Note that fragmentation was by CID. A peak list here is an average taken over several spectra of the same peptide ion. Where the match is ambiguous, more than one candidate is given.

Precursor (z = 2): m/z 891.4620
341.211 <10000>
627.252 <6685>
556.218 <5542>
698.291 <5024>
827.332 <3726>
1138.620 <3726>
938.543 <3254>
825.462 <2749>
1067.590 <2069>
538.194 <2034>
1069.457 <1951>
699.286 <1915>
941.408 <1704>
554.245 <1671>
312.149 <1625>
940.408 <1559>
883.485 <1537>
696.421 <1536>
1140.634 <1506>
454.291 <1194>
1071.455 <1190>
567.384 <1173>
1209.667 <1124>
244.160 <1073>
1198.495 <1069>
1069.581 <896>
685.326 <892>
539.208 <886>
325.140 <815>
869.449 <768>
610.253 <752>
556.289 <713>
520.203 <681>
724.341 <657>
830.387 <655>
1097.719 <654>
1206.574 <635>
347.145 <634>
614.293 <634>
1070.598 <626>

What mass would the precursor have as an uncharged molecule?
1780.909 Da, calculated as (m/z − 1.00728) × 2.

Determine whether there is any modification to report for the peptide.
No, none to report.

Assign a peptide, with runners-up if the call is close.
1. QSIEDAAELEELLPPK | 0.99

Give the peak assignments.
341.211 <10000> y3+
627.252 <6685> b6-NH3+
556.218 <5542> b5-NH3+
698.291 <5024> b7-NH3+
827.332 <3726> b8-NH3+
1138.620 <3726> y10+
938.543 <3254> y8+
825.462 <2749> y7+
1067.590 <2069> y9+
538.194 <2034> unassigned
1069.457 <1951> b10-NH3+
699.286 <1915> b7-NH3+ isotope
941.408 <1704> b9-NH3+ isotope
554.245 <1671> unassigned
312.149 <1625> b3-NH3+
940.408 <1559> b9-NH3+
883.485 <1537> unassigned
696.421 <1536> y6+
1140.634 <1506> unassigned
454.291 <1194> y4+
1071.455 <1190> unassigned
567.384 <1173> y5+
1209.667 <1124> y11+
244.160 <1073> y2+
1198.495 <1069> b11-NH3+
1069.581 <896> unassigned
685.326 <892> unassigned
539.208 <886> unassigned
325.140 <815> unassigned
869.449 <768> unassigned
610.253 <752> unassigned
556.289 <713> unassigned
520.203 <681> unassigned
724.341 <657> unassigned
830.387 <655> unassigned
1097.719 <654> unassigned
1206.574 <635> unassigned
347.145 <634> unassigned
614.293 <634> unassigned
1070.598 <626> unassigned

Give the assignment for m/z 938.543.
m/z 938.543 is identified as y8+, representing the last 8 residues (LEELLPPK), charge 1+.

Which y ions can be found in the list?
y2, y3, y4, y5, y6, y7, y8, y9, y10 and y11.